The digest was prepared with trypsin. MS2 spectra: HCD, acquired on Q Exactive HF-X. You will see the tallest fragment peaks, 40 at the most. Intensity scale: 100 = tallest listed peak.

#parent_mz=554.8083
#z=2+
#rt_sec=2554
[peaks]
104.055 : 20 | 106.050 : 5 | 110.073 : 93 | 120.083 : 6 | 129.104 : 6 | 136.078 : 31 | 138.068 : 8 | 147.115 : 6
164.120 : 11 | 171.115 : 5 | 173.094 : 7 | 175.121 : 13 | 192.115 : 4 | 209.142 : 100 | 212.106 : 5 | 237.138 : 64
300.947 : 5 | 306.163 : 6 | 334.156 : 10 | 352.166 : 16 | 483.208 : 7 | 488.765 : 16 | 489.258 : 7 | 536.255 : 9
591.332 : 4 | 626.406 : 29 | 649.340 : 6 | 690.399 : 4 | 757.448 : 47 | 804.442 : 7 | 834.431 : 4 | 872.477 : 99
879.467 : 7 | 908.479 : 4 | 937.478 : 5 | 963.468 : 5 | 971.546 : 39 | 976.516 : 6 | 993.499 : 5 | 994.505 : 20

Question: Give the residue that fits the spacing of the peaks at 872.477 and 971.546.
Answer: The distance between the peaks is 99.069, which fits the residue mass of valine (V), 99.068.

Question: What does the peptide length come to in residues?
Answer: 9 residues.

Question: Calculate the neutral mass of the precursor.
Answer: The calculation (m/z − 1.00728) × 2 returns 1107.602 Da.

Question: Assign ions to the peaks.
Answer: 175.121 (y1); 626.406 (y5); 757.448 (y6); 872.477 (y7); 971.546 (y8); 237.138 (b2); 352.166 (b3); 483.208 (b4); 334.156 (b3-H2O); 209.142 (a2); 104.055 (imm M); 110.073 (imm H)

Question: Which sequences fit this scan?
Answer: HVDMPLQIR [0.99]

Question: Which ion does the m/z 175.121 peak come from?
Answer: The peak at m/z 175.121 is the ion y1, which here means the last residue (R), charge 1+.

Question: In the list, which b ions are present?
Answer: b2, b3 and b4.

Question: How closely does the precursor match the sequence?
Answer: The mass error is +14.6 ppm, as the calculated m/z is 554.8002.